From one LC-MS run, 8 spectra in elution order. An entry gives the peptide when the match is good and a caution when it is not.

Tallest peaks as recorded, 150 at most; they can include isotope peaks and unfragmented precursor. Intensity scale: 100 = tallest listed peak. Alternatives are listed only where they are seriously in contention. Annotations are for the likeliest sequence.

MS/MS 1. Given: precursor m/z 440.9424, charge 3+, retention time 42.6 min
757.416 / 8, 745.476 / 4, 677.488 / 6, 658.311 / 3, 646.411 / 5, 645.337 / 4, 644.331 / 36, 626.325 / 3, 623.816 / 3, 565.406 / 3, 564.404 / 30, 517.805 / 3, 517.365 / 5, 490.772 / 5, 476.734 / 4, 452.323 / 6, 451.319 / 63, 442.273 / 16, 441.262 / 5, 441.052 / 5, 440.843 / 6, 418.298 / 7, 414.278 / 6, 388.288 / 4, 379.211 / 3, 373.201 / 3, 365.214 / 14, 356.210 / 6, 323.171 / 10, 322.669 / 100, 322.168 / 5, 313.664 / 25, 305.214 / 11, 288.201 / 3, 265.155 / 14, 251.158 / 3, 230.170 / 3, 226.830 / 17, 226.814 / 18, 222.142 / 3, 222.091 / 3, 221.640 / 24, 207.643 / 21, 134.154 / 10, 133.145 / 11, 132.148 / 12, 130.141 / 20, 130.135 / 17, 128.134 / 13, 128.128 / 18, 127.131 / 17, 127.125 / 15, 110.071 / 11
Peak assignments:
* 451.32 = y(1) +K[TMTpro]
* 564.40 = y(2) +L
* 677.49 = y(3) +L
* 644.33 = b(5)
* 322.67 = b(5)++
* 757.42 = b(6) +L
* 379.21 = b(6)++
* 626.33 = b(5)-H2O
* 313.66 = b(5)-H2O++
* 305.21 = tag ion
* 127.13 = reporter ion
* 127.13 = reporter ion
* 128.13 = reporter ion
* 128.13 = reporter ion
* 130.14 = reporter ion
* 130.14 = reporter ion
* 132.15 = reporter ion
* 133.15 = reporter ion
* 134.15 = reporter ion
* 323.17 = b(5)++ M+1
* 452.32 = y(1) M+1
* 565.41 = y(2) M+1
* 645.34 = b(5) M+1
Suggested sequence: [Acetyl]-MRRSALLK[TMTpro] (80%) or something else (20%)

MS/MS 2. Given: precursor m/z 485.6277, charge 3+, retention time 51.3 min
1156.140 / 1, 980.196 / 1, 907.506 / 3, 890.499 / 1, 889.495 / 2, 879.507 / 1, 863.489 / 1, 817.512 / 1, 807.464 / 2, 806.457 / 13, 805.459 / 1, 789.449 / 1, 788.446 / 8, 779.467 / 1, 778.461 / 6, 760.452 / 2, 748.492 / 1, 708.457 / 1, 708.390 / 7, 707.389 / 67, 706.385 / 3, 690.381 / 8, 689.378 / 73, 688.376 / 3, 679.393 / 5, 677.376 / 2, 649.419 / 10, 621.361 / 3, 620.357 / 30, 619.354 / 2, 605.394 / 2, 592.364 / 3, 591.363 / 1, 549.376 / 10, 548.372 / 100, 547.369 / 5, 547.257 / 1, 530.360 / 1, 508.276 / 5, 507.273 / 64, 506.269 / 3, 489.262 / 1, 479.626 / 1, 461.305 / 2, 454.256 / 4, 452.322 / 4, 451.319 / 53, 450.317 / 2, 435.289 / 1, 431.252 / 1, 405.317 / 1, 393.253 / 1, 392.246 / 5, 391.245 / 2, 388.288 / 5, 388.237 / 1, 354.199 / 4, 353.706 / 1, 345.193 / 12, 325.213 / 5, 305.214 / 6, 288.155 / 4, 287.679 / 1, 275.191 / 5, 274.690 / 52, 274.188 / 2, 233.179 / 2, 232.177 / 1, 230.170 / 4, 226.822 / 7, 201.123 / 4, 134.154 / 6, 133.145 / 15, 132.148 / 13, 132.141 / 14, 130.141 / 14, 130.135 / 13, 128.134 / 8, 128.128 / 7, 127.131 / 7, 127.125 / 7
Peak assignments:
* 451.32 = y(1) +K[TMTpro]
* 548.37 = y(2) +P
* 274.69 = y(2)++
* 649.42 = y(3) +T
* 325.21 = y(3)++
* 748.49 = y(4) +V
* 392.25 = b(1) +[TMTpro]-S
* 507.27 = b(2) +D
* 620.36 = b(3) +I
* 707.39 = b(4) +S
* 806.46 = b(5) +V
* 907.51 = b(6) +T
* 530.36 = y(2)-H2O
* 817.51 = y(5)-H2O
* 489.26 = b(2)-H2O
* 689.38 = b(4)-H2O
* 788.45 = b(5)-H2O
* 889.50 = b(6)-H2O
* 592.36 = a(3)
* 679.39 = a(4)
* 778.46 = a(5)
* 879.51 = a(6)
* 479.63 = parent-H2O+++
* 201.12 = IS internal
* 288.16 = SVT internal
* 305.21 = tag ion
* 127.13 = reporter ion
* 127.13 = reporter ion
* 128.13 = reporter ion
* 128.13 = reporter ion
* 130.14 = reporter ion
* 130.14 = reporter ion
* 132.14 = reporter ion
* 132.15 = reporter ion
* 133.15 = reporter ion
* 134.15 = reporter ion
* 275.19 = y(2)++ M+1
* 393.25 = b(1) M+1
* 452.32 = y(1) M+1
* 508.28 = b(2) M+1
* 549.38 = y(2) M+1
* 621.36 = b(3) M+1
* 690.38 = b(4)-H2O M+1
* 708.39 = b(4) M+1
* 779.47 = a(5) M+1
* 789.45 = b(5)-H2O M+1
* 807.46 = b(5) M+1
* 890.50 = b(6)-H2O M+1
Suggested sequence: [TMTpro]-SDISVTPK[TMTpro] (99%)

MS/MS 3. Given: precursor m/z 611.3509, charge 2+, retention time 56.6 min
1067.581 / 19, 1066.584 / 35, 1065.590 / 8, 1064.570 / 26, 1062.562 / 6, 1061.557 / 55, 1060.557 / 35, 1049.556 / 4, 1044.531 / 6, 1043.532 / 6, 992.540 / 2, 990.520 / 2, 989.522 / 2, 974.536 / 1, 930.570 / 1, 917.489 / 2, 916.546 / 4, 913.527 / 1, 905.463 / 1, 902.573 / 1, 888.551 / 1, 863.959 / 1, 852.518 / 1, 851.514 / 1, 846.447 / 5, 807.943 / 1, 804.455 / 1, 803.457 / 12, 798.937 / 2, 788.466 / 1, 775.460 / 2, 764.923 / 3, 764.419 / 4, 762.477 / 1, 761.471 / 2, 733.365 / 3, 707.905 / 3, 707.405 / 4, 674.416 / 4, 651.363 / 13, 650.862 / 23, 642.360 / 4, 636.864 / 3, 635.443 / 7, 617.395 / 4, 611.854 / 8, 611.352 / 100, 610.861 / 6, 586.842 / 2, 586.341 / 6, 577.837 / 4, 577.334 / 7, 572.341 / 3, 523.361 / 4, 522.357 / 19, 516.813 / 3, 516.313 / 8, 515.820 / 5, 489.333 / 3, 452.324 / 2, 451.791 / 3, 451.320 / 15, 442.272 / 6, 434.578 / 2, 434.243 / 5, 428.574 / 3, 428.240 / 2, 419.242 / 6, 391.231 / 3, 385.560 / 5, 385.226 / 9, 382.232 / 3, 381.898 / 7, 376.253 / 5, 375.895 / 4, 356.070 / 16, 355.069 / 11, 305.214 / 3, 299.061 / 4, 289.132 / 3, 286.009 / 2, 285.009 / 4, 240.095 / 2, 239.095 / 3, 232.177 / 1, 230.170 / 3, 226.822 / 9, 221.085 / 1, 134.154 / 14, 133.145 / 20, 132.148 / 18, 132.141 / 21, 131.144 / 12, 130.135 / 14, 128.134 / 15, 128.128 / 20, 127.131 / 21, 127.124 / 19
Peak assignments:
* 419.24 = y(3) +LMR
* 733.37 = y(6) +QGE
* 846.45 = y(7) +L
* 376.25 = b(1) +[TMTpro]-A
* 489.33 = b(2) +L
* 617.40 = b(3) +Q
* 674.42 = b(4) +G
* 803.46 = b(5) +E
* 916.55 = b(6) +L
* 289.13 = y(2)-NH3
* 775.46 = a(5)
* 888.55 = a(6)
* 611.35 = parent++
* 305.21 = tag ion
* 127.12 = reporter ion
* 127.13 = reporter ion
* 128.13 = reporter ion
* 128.13 = reporter ion
* 130.14 = reporter ion
* 131.14 = reporter ion
* 132.14 = reporter ion
* 132.15 = reporter ion
* 133.15 = reporter ion
* 134.15 = reporter ion
* 611.85 = parent++ M+1
* 804.46 = b(5) M+1
Suggested sequence: [TMTpro]-ALQGELMR (90%)

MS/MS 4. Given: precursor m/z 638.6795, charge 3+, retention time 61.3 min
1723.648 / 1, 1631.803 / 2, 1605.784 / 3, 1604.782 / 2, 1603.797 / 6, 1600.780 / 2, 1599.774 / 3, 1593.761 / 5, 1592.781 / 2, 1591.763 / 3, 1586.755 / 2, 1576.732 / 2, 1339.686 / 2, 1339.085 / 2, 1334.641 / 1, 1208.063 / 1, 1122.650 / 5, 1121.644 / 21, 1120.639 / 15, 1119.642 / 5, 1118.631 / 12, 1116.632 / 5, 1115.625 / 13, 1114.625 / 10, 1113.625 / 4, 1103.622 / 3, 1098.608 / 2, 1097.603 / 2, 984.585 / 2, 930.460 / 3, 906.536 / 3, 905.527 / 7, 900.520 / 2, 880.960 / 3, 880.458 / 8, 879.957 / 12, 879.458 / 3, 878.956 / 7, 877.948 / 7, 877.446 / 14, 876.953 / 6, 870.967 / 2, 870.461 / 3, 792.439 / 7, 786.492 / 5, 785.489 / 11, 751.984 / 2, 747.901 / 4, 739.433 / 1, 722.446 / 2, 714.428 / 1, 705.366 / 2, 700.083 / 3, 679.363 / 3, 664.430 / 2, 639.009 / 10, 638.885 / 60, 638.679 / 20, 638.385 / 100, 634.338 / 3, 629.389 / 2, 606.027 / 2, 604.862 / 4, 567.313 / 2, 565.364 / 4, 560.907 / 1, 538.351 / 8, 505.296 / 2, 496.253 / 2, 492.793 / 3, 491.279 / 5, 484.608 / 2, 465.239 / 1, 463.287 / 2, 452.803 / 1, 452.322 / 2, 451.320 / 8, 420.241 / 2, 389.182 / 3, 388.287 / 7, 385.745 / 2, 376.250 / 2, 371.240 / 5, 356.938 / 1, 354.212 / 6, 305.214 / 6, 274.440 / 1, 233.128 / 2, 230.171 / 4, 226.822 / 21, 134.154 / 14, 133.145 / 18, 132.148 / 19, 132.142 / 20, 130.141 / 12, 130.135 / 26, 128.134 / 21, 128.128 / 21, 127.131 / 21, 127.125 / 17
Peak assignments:
* 722.45 = y(3) +K[TMTpro]DR
* 984.59 = y(5) +YV
* 492.79 = y(5)++
* 1113.63 = y(6) +E
* 747.90 = y(9)++ +FAY
* 420.24 = b(1) +[TMTpro]-D
* 567.31 = b(2) +F
* 930.46 = b(5) +AYE
* 870.46 = b(9)++
* 638.68 = parent+++
* 305.21 = tag ion
* 127.13 = reporter ion
* 127.13 = reporter ion
* 128.13 = reporter ion
* 128.13 = reporter ion
* 130.14 = reporter ion
* 130.14 = reporter ion
* 132.14 = reporter ion
* 132.15 = reporter ion
* 133.15 = reporter ion
* 134.15 = reporter ion
* 639.01 = parent+++ M+1
* 870.97 = b(9)++ M+1
Suggested sequence: [TMTpro]-DFAYEYVK[TMTpro]DR (90%)
Looks chimeric with: [TMTpro]-ADTSLIPVR, 2+, precursor 638.38. Ions: y(3) 371.24, b(2) 491.28, b(4) 679.36, y(7) 785.49, b(5) 792.44, y(8) 900.52, b(6) 905.53

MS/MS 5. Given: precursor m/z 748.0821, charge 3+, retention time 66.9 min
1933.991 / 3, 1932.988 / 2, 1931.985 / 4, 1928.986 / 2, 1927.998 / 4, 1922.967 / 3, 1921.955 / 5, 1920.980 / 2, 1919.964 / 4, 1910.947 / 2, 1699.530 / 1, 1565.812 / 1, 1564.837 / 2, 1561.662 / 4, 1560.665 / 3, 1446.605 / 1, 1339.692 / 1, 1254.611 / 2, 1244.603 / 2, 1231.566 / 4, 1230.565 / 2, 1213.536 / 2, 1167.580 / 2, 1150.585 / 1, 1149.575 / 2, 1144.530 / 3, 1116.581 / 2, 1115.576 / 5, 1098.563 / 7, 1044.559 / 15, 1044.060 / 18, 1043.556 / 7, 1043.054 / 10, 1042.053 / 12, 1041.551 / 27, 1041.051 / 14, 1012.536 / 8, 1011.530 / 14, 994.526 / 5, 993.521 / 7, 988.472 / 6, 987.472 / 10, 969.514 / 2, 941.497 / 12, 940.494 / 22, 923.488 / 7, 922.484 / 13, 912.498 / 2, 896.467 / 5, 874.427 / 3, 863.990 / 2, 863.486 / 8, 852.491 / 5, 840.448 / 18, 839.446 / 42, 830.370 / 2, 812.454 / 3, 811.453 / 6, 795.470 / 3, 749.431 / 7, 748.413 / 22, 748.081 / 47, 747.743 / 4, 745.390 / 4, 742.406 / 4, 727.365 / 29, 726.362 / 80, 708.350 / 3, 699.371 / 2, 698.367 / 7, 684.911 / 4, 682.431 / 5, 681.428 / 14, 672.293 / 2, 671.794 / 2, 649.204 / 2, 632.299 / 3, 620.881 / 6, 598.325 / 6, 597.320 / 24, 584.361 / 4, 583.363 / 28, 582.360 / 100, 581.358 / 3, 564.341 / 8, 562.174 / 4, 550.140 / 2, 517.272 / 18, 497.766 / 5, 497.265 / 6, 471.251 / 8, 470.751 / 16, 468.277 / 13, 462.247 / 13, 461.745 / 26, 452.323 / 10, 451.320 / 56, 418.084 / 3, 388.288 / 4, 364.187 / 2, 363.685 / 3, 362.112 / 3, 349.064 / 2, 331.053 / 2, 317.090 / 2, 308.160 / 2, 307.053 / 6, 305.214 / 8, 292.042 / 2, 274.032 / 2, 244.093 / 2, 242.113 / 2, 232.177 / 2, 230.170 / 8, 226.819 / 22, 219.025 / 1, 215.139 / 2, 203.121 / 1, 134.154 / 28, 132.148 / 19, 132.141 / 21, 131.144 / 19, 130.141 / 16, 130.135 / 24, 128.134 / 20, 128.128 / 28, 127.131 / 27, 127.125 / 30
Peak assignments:
* 517.27 = y(4)
* 632.30 = y(5) +D
* 745.39 = y(6) +I
* 874.43 = y(7) +E
* 1115.58 = y(9) +IQ
* 1244.60 = y(10) +E
* 912.50 = y(12)++ +FK[TMTpro]
* 564.34 = b(4)++
* 620.88 = b(5)++ +I
* 684.91 = b(6)++ +Q
* 863.49 = b(9)++ +EID
* 742.41 = parent-NH3+++
* 748.08 = parent+++
* 305.21 = tag ion
* 127.13 = reporter ion
* 127.13 = reporter ion
* 128.13 = reporter ion
* 128.13 = reporter ion
* 130.14 = reporter ion
* 130.14 = reporter ion
* 131.14 = reporter ion
* 132.14 = reporter ion
* 132.15 = reporter ion
* 134.15 = reporter ion
* 748.41 = parent+++ M+1
* 863.99 = b(9)++ M+1
* 1116.58 = y(9) M+1
Suggested sequence: [TMTpro]-NFK[TMTpro]EIQEIDLNDR (90%)

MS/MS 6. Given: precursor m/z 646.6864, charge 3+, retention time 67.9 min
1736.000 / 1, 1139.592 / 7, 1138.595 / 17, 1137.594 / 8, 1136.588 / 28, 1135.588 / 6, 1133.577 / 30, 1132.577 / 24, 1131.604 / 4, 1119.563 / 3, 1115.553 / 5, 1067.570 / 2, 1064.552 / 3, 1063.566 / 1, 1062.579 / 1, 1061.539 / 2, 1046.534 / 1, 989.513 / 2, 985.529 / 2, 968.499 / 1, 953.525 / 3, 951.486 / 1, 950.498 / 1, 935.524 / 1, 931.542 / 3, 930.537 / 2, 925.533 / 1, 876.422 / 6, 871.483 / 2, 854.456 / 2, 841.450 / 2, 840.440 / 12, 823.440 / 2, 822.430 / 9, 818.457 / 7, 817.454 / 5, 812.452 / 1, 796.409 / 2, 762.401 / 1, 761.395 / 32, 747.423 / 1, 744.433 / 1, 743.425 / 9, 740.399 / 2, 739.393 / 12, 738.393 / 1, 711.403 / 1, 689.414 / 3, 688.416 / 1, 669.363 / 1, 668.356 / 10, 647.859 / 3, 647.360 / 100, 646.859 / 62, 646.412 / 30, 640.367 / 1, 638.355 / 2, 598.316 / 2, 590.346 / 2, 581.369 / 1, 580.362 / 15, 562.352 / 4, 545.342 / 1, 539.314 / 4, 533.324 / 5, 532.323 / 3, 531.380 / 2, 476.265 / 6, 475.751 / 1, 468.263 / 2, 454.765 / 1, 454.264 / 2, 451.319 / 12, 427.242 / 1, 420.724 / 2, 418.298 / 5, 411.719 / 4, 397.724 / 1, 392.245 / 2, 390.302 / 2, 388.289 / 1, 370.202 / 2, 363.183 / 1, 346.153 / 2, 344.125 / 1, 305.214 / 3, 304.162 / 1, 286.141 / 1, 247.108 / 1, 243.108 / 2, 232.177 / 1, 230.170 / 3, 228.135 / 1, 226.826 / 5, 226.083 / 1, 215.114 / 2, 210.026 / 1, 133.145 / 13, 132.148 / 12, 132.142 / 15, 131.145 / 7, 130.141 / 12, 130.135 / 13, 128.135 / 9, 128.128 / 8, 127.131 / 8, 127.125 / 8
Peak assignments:
* 451.32 = y(1) +K[TMTpro]
* 580.36 = y(2) +E
* 743.43 = y(3) +Y
* 871.48 = y(4) +Q
* 985.53 = y(5) +N
* 392.25 = b(1) +[TMTpro]-S
* 539.31 = b(2) +F
* 668.36 = b(3) +E
* 739.39 = b(4) +A
* 840.44 = b(5) +T
* 953.53 = b(6) +L
* 1067.57 = b(7) +N
* 562.35 = y(2)-H2O
* 854.46 = y(4)-NH3
* 427.24 = y(4)-H2O++
* 968.50 = y(5)-NH3
* 822.43 = b(5)-H2O
* 640.37 = a(3)
* 711.40 = a(4)
* 925.53 = a(6)
* 305.21 = tag ion
* 127.13 = reporter ion
* 127.13 = reporter ion
* 128.13 = reporter ion
* 128.14 = reporter ion
* 130.14 = reporter ion
* 130.14 = reporter ion
* 131.15 = reporter ion
* 132.14 = reporter ion
* 132.15 = reporter ion
* 133.15 = reporter ion
* 581.37 = y(2) M+1
* 669.36 = b(3) M+1
* 740.40 = b(4) M+1
* 744.43 = y(3) M+1
* 823.44 = b(5)-H2O M+1
* 841.45 = b(5) M+1
Suggested sequence: [TMTpro]-SFEATLNQYEK[TMTpro] (99%)

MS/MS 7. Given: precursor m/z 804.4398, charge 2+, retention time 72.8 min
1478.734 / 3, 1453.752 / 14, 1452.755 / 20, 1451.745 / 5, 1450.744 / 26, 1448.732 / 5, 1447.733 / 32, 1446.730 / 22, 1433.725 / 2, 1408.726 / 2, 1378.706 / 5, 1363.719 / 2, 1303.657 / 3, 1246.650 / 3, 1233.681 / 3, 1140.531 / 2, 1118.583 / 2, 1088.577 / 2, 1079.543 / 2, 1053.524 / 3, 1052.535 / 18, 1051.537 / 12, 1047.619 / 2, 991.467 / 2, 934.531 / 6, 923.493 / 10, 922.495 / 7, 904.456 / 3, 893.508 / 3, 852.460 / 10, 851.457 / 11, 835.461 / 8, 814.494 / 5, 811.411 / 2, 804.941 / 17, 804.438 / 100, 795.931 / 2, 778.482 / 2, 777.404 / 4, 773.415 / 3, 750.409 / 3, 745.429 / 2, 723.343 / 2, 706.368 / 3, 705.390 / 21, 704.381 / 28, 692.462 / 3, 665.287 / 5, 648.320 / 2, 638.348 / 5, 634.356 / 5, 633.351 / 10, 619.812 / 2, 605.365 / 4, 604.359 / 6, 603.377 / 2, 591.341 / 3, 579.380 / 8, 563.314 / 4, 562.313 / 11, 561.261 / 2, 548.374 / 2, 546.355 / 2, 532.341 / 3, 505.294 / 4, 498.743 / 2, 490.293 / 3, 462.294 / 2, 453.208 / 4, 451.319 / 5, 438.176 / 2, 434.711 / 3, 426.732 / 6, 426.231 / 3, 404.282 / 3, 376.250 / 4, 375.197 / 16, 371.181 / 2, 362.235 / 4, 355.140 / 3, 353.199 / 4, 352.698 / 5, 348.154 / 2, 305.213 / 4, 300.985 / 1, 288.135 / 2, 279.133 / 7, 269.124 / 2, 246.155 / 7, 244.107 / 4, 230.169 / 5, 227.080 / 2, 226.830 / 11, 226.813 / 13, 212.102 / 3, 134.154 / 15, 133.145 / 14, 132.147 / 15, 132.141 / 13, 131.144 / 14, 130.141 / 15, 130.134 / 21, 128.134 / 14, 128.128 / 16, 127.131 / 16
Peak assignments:
* 246.16 = y(2) +AR
* 375.20 = y(3) +E
* 561.26 = y(5) +AD
* 773.42 = y(7) +VL
* 904.46 = y(8) +M
* 1118.58 = y(10) +TL
* 1246.65 = y(11) +Q
* 362.24 = b(1) +[TMTpro]-G
* 490.29 = b(2) +Q
* 591.34 = b(3) +T
* 835.46 = b(5) +LM
* 934.53 = b(6) +V
* 1047.62 = b(7) +L
* 1233.68 = b(9) +AD
* 462.29 = a(2)
* 795.93 = parent-NH3++
* 804.44 = parent++
* 305.21 = tag ion
* 127.13 = reporter ion
* 128.13 = reporter ion
* 128.13 = reporter ion
* 130.13 = reporter ion
* 130.14 = reporter ion
* 131.14 = reporter ion
* 132.14 = reporter ion
* 132.15 = reporter ion
* 133.15 = reporter ion
* 134.15 = reporter ion
* 804.94 = parent++ M+1
Suggested sequence: [TMTpro]-GQTLMVLADEAR (90%)

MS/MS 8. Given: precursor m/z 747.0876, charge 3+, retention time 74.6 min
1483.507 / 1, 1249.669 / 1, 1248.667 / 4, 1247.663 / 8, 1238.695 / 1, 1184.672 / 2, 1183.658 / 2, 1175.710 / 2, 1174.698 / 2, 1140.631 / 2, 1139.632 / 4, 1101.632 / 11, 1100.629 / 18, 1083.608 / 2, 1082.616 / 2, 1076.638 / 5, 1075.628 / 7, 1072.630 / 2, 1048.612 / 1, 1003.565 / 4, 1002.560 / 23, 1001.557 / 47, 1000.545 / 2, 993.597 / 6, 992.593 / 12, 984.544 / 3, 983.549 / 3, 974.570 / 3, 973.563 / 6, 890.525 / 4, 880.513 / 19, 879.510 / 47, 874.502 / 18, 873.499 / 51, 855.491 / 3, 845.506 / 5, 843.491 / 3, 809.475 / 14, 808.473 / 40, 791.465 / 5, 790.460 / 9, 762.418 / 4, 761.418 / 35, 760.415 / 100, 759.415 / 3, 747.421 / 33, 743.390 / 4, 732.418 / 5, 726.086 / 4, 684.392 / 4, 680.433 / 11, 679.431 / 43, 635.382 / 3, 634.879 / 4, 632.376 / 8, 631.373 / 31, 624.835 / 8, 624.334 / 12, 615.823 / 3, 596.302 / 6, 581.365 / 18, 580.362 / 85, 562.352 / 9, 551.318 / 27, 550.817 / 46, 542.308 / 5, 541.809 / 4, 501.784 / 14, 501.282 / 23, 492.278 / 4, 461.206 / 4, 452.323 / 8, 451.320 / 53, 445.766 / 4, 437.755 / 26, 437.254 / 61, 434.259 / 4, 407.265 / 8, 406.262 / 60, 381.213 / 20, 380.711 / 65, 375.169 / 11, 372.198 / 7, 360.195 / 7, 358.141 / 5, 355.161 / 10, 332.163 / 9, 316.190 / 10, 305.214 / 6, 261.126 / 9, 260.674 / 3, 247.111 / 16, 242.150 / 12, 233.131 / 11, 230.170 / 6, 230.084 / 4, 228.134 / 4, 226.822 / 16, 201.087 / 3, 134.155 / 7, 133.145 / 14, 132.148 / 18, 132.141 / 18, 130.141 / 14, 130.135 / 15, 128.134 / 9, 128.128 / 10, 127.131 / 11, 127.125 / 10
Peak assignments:
* 451.32 = y(1) +K[TMTpro]
* 580.36 = y(2) +E
* 679.43 = y(3) +V
* 808.47 = y(4) +E
* 879.51 = y(5) +A
* 992.59 = y(6) +I
* 1139.63 = y(7) +M[Oxidation]
* 1238.70 = y(8) +V
* 406.26 = b(1) +[TMTpro]-T
* 631.37 = b(3) +PQ
* 760.42 = b(4) +E
* 873.50 = b(5) +L
* 1001.56 = b(6) +Q
* 1100.63 = b(7) +V
* 1247.66 = b(8) +M[Oxidation]
* 562.35 = y(2)-H2O
* 790.46 = y(4)-H2O
* 1075.63 = y(7)-CH4SO
* 1174.70 = y(8)-CH4SO
* 743.39 = b(4)-NH3
* 855.49 = b(5)-H2O
* 983.55 = b(6)-H2O
* 1082.62 = b(7)-H2O
* 1083.61 = b(7)-NH3
* 1183.66 = b(8)-CH4SO
* 732.42 = a(4)
* 845.51 = a(5)
* 973.56 = a(6)
* 1072.63 = a(7)
* 201.09 = AE internal
* 228.13 = QV internal
* 233.13 = M[Oxidation]I-CO internal
* 242.15 = LQ internal
* 247.11 = VM[Oxidation] internal
* 261.13 = M[Oxidation]I internal
* 332.16 = M[Oxidation]IA internal
* 355.16 = PQE internal
* 360.20 = VM[Oxidation]I internal
* 375.17 = QVM[Oxidation] internal
* 461.21 = M[Oxidation]IAE internal
* 596.30 = PQELQ internal
* 305.21 = tag ion
* 127.13 = reporter ion
* 127.13 = reporter ion
* 128.13 = reporter ion
* 128.13 = reporter ion
* 130.14 = reporter ion
* 130.14 = reporter ion
* 132.14 = reporter ion
* 132.15 = reporter ion
* 133.15 = reporter ion
* 134.16 = reporter ion
* 407.27 = b(1) M+1
* 452.32 = y(1) M+1
* 581.37 = y(2) M+1
* 632.38 = b(3) M+1
* 680.43 = y(3) M+1
* 761.42 = b(4) M+1
* 762.42 = b(4) M+2
* 791.47 = y(4)-H2O M+1
* 809.48 = y(4) M+1
* 874.50 = b(5) M+1
* 880.51 = y(5) M+1
* 974.57 = a(6) M+1
* 984.54 = b(6)-H2O M+1
* 993.60 = y(6) M+1
* 1002.56 = b(6) M+1
* 1003.57 = b(6) M+2
* 1076.64 = y(7)-CH4SO M+1
* 1101.63 = b(7) M+1
* 1140.63 = y(7) M+1
* 1175.71 = y(8)-CH4SO M+1
* 1248.67 = b(8) M+1
* 1249.67 = b(8) M+2
Suggested sequence: [TMTpro]-TPQELQVM[Oxidation]IAEVEK[TMTpro] (99%)

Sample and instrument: The biological source of the sample is Bdellovibrio bacteriovorus HD100. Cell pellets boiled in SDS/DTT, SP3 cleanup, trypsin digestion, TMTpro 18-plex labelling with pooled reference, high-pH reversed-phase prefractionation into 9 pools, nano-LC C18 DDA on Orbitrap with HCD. Recorded for this sample: strain: HD100 and K-12 MG1655; material: cell pellet; genotype: wild type; medium: Ca/HEPES buffer. Enzyme: trypsin. Acquisition instrument: Orbitrap Fusion Lumos.